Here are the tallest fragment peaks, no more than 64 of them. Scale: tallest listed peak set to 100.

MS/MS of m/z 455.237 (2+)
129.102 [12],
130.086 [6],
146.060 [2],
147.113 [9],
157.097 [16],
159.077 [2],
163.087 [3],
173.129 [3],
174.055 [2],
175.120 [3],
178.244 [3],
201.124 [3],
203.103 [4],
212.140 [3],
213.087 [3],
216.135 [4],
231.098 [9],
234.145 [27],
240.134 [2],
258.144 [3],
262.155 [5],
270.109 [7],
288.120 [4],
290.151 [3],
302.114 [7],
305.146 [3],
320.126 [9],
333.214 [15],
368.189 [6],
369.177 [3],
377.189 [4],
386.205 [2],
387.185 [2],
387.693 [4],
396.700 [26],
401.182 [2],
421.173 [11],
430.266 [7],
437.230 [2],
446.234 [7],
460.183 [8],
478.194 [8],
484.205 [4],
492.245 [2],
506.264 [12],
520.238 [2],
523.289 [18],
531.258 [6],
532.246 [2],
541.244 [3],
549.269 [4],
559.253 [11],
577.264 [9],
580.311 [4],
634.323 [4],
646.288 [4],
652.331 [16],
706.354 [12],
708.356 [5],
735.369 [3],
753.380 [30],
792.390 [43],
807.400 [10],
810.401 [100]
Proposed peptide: VGTEW(kyn)VSK, 0.90
Mods: oxidation to kynurenine on W5 | Backbone bonds with an ion: 7 of 7 | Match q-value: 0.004 | Measured neutral mass: 908.459 Da | Stretches of unproven order: none
Peak assignments:
129.102 [12] "a2",
130.086 [6] "y1-NH3",
146.060 [2] "?",
147.113 [9] "y1",
157.097 [16] "b2",
159.077 [2] "int. GT",
163.087 [3] "?",
173.129 [3] "?",
174.055 [2] "?",
175.120 [3] "?",
178.244 [3] "?",
201.124 [3] "?",
203.103 [4] "int. TE-CO",
212.140 [3] "?",
213.087 [3] "int. TE-H2O",
216.135 [4] "y2-H2O",
231.098 [9] "int. TE",
234.145 [27] "y2",
240.134 [2] "b3-H2O",
258.144 [3] "b3",
262.155 [5] "int. W(kyn)V-CO",
270.109 [7] "int. GTE-H2O",
288.120 [4] "int. GTE",
290.151 [3] "int. W(kyn)V",
302.114 [7] "int. EW(kyn)-H2O",
305.146 [3] "?",
320.126 [9] "int. EW(kyn)",
333.214 [15] "y3",
368.189 [6] "y6-H2O(2+)",
369.177 [3] "b4-H2O",
377.189 [4] "y6(2+)",
386.205 [2] "?",
387.185 [2] "b4",
387.693 [4] "?",
396.700 [26] "y7-H2O(2+)",
401.182 [2] "?",
421.173 [11] "int. TEW(kyn)",
430.266 [7] "?",
437.230 [2] "?",
446.234 [7] "parent-H2O(2+)",
460.183 [8] "?",
478.194 [8] "int. GTEW(kyn)",
484.205 [4] "?",
492.245 [2] "?",
506.264 [12] "y4-NH3",
520.238 [2] "int. TEW(kyn)V",
523.289 [18] "y4",
531.258 [6] "?",
532.246 [2] "?",
541.244 [3] "?",
549.269 [4] "a5",
559.253 [11] "b5-H2O",
577.264 [9] "b5",
580.311 [4] "?",
634.323 [4] "y5-H2O",
646.288 [4] "?",
652.331 [16] "y5",
706.354 [12] "?",
708.356 [5] "?",
735.369 [3] "y6-H2O",
753.380 [30] "y6",
792.390 [43] "y7-H2O",
807.400 [10] "?",
810.401 [100] "y7"

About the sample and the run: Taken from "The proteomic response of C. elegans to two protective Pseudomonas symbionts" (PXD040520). Organism(s): Caenorhabditis elegans. Recorded for this sample: material: whole body; genotype: wild type; treatment: Escherichia coli OP50 (control); time: 12 h post L4 (young adult); medium: peptone-free medium plates. Digestion: trypsin. Fragmentation: HCD; instrument: Orbitrap Fusion Lumos.